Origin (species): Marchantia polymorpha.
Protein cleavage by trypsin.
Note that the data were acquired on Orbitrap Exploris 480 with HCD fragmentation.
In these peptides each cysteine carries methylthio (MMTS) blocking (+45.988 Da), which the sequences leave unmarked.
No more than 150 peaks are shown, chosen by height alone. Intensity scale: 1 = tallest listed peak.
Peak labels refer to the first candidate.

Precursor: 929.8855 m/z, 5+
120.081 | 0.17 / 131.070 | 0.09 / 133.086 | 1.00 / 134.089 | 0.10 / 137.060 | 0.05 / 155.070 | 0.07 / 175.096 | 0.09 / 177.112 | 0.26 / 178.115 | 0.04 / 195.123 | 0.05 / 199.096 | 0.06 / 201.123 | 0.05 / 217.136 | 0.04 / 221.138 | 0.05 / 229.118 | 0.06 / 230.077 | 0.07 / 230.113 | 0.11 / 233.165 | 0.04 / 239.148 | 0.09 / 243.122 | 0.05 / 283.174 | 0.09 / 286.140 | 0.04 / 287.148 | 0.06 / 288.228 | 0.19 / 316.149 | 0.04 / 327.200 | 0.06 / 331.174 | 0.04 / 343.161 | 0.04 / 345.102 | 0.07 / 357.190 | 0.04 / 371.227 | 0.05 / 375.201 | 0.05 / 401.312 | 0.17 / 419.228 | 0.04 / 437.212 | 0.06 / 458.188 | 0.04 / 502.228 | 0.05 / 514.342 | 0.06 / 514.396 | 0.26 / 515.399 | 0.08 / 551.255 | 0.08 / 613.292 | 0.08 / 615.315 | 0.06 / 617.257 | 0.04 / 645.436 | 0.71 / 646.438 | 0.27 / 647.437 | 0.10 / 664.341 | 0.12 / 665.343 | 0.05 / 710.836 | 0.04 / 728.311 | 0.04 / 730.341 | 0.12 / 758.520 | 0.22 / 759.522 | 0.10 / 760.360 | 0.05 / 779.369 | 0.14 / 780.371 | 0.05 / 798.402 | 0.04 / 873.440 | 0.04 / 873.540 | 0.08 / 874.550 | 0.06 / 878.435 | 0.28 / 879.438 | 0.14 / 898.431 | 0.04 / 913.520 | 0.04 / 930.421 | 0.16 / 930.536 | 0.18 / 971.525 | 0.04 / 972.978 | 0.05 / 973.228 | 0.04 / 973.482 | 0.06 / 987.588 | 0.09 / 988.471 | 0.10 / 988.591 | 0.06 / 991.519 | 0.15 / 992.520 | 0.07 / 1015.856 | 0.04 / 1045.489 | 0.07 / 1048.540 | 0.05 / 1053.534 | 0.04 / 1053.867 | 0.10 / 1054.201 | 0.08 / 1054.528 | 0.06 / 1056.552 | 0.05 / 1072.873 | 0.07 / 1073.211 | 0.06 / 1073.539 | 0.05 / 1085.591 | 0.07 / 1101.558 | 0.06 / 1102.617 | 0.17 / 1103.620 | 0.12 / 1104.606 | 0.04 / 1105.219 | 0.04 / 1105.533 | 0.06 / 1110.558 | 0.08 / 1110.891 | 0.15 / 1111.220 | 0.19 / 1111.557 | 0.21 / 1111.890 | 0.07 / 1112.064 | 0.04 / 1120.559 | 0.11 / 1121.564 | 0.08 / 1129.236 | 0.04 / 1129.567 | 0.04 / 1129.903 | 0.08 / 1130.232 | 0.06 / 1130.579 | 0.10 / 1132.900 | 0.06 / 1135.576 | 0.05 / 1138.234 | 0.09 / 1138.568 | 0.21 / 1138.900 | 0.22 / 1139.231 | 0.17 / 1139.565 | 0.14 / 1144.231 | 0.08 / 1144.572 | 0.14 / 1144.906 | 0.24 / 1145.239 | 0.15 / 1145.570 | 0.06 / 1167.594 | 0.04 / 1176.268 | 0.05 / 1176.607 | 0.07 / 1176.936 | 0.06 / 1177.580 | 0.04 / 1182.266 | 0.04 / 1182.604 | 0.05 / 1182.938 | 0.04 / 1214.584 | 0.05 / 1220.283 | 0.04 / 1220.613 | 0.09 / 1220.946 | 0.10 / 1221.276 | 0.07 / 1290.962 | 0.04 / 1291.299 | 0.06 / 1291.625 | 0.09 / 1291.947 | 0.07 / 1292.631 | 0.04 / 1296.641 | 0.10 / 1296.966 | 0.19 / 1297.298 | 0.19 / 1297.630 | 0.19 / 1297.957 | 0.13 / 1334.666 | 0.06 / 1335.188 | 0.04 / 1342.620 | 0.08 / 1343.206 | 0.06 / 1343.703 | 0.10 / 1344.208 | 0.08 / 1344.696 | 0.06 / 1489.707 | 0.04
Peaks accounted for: nothing assigned
Matches: unknown
Observed mass: 4644.391 Da